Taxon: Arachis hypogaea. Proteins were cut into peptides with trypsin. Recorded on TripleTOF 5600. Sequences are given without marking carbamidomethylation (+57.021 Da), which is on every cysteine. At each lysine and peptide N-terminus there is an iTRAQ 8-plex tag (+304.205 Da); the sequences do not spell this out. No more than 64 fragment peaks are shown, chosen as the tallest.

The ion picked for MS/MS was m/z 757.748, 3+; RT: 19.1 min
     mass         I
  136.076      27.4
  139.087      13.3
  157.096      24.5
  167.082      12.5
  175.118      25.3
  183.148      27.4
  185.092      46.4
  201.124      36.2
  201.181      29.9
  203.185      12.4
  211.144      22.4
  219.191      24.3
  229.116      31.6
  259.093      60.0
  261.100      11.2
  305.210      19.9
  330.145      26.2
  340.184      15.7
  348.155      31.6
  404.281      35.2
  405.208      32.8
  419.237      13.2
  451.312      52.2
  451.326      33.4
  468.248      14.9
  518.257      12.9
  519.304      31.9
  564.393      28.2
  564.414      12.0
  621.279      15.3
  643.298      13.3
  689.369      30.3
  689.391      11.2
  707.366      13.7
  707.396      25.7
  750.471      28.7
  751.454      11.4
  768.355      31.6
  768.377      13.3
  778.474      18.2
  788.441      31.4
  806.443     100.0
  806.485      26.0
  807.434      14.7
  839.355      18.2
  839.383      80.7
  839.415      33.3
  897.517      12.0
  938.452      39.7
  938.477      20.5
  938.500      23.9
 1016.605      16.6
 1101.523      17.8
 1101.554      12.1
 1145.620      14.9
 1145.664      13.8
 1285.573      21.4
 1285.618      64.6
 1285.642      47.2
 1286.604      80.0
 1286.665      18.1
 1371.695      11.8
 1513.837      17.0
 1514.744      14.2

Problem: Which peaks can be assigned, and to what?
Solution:
ion	m/z
cleaved tag	305.210
int PIE	340.184
b1	404.281
y1	451.312
b2	519.304
y2	564.393
b4-18	689.369
b4	707.396
y4	750.471
b5-18	788.441
b5	806.443
y5	897.517
b7	1016.605
b8	1145.620

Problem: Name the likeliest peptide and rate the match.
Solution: VDTSVPIEQTM(ox)GELK
Estimated probability: 0.99

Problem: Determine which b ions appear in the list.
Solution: b1, b2, b4, b5, b7 and b8.

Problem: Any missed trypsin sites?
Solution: Missed sites: 0.